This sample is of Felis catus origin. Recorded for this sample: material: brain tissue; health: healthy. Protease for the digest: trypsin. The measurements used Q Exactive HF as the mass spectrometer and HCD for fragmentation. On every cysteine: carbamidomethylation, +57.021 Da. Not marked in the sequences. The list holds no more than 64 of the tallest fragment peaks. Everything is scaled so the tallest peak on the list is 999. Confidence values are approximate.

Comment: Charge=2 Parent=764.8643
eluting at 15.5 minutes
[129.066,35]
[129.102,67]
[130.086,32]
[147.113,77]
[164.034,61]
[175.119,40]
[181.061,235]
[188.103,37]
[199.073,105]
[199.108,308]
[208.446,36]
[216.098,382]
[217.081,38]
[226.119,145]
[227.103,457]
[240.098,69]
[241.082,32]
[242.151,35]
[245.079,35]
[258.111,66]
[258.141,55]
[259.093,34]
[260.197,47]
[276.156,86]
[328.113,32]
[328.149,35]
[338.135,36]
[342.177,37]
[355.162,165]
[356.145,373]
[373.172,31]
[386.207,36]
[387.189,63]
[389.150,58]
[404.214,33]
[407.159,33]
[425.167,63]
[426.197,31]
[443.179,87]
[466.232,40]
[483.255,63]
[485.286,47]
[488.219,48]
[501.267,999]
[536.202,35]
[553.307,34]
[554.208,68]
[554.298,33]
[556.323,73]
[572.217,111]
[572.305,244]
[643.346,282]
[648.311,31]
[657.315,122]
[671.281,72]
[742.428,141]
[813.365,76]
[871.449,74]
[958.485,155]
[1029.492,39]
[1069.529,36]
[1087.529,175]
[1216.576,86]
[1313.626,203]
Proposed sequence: SQPEESEVAAPQEK (99%)
Calculated mass: 1527.7053 Da; Explained intensity: 80%; Bonds covered: 11 of 13; From protein: Amphiphysin (AMPH, A0ABI7X3D8); Residues: 1101-1114; Species: Felis catus; Observed mass: 1527.714 Da; Order not shown by the fragments: S1-Q2, E7-V8
Identified fragments:
| m/z | ion |
|---|---|
| 129.10 | y1-H2O |
| 130.09 | y1-NH3 |
| 147.11 | y1 |
| 188.10 | a2 |
| 199.07 | b2-NH3 |
| 199.11 | PE-CO internal |
| 216.10 | b2 |
| 217.08 | ES internal |
| 226.12 | QP internal |
| 227.10 | PE internal |
| 240.10 | QE-H2O internal |
| 241.08 | EE-H2O internal |
| 242.15 | VAA internal |
| 258.11 | QE internal |
| 259.09 | EE internal |
| 276.16 | y2 |
| 338.14 | PEE-H2O internal |
| 355.16 | QPE internal |
| 356.15 | PEE internal |
| 386.21 | y3-H2O |
| 387.19 | y3-NH3 |
| 404.21 | y3 |
| 425.17 | b4-NH3 |
| 426.20 | APQE internal |
| 443.18 | PEES internal |
| 483.26 | y4-H2O |
| 501.27 | y4 |
| 554.21 | b5-NH3 |
| 554.30 | y5-H2O |
| 572.22 | PEESE internal |
| 572.31 | y5 |
| 643.35 | y6 |
| 648.31 | y12-H2O++ |
| 657.32 | y12++ |
| 871.45 | y8 |
| 958.49 | y9 |
| 1087.53 | y10 |
| 1216.58 | y11 |
| 1313.63 | y12 |